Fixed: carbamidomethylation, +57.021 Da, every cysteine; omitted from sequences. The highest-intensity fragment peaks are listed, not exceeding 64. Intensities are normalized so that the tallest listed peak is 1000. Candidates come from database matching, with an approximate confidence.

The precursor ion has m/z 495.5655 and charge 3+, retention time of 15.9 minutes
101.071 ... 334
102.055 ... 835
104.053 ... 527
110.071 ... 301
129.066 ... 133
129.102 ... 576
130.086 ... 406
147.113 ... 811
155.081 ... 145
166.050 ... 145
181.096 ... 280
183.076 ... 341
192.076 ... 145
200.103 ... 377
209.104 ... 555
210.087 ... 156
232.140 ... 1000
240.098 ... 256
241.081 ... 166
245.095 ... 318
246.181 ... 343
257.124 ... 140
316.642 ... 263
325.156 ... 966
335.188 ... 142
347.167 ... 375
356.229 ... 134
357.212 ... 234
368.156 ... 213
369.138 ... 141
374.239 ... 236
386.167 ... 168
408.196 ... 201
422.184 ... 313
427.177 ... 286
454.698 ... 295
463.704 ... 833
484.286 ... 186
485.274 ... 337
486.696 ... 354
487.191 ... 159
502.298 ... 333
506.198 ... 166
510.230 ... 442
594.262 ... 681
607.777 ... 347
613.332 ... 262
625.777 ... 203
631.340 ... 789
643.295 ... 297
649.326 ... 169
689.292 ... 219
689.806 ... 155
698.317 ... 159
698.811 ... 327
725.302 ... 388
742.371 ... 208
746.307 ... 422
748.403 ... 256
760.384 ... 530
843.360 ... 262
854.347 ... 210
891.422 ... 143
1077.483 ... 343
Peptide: AQAHGEMEEQQVK [firm, 99%]
Theoretical neutral mass: 1483.6725 Da; Intensity explained: 57%; Bonds covered: 10 of 12; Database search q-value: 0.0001; Protein match: Uncharacterized protein (AXG93_2269s1110, A0A176VIP7); Observed mass: 1483.675 Da; Order not fixed by the main ion series: A1-Q2, G5-E6
Assigned peaks:
| m/z | ion |
|---|---|
| 102.055 | immonium E |
| 147.113 | y1 |
| 631.340 | y5 |
| 594.262 | b6 |
| 129.102 | y1-H2O |
| 209.104 | internal-AH |
| 760.384 | y6 |
| 104.053 | immonium M |
| 130.086 | y1-NH3 |
| 725.302 | b7 |
| 200.103 | b2 |
| 607.777 | y10²⁺ |
| 246.181 | y2 |
| 1077.483 | y9 |
| 183.076 | b2-NH3 |
| 485.274 | y4-NH3 |
| 101.071 | immonium Q |
| 502.298 | y4 |
| 698.811 | y12-NH3²⁺ |
| 110.071 | immonium H |
| 643.295 | y11²⁺ |
| 613.332 | y5-H2O |
| 374.239 | y3 |
| 357.212 | y3-NH3 |
| 368.156 | internal-EQQ-H2O |
| 854.347 | b8 |
| 742.371 | y6-H2O |
| 408.196 | b4 |
| 484.286 | y4-H2O |
| 386.167 | internal-EQQ |
| 698.317 | y12-H2O²⁺ |
| 891.422 | y7 |
| 257.124 | internal-QQ |
| 356.229 | y3-H2O |

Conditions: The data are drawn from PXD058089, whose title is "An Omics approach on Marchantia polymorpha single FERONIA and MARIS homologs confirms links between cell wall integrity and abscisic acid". Sample: Marchantia polymorpha. Conditions of this sample: run type: fraction series; material: thallus with rhizoids; pooled conditions: Tak-1, Tak-2, Mpfer-1, Mpmri-1; extract: strong cation exchange fractionation; fraction: SCX fraction 6. Digest: trypsin. Instrument: Q Exactive Plus; fragmentation: HCD.